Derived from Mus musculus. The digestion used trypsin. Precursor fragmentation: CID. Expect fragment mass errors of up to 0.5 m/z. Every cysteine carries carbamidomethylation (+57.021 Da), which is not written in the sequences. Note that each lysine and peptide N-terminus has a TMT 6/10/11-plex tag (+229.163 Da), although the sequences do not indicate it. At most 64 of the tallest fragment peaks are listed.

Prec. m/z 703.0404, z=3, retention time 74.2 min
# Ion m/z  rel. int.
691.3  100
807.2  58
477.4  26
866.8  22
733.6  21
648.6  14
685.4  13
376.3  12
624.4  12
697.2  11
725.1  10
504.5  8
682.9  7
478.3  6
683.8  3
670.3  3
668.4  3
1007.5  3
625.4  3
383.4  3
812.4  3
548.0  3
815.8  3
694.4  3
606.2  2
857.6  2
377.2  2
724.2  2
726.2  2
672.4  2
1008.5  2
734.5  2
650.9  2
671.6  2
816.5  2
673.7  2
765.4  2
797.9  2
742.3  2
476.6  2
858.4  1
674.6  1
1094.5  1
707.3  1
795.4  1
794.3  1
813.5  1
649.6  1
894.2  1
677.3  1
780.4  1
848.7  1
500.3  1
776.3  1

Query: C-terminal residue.
The residue is lysine (K).

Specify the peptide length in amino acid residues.
Residue count: 15.

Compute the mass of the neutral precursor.
2106.099 Da, i.e. (m/z − 1.00728) × 3.

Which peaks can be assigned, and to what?
y_1: 376.3
y_1 13C: 377.2
y_2: 477.4
y_2 13C: 478.3
b_7(2+): 504.5
b_8(2+): 548.0
y_3: 624.4
y_3 13C: 625.4
b_10(2+): 648.6
b_11-H2O(2+): 682.9
precursor-H2O(3+): 697.2
b_12-H2O(2+): 733.6
b_13-H2O(2+): 807.2
y_5: 812.4
y_5 13C: 813.5
b_14-H2O(2+): 857.6
b_14(2+) or y_14-H2O(2+): 866.8
b_7: 1007.5
b_7 13C: 1008.5

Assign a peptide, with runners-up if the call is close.
QTSAYNISNSSTFTK
Confidence in the match: 99%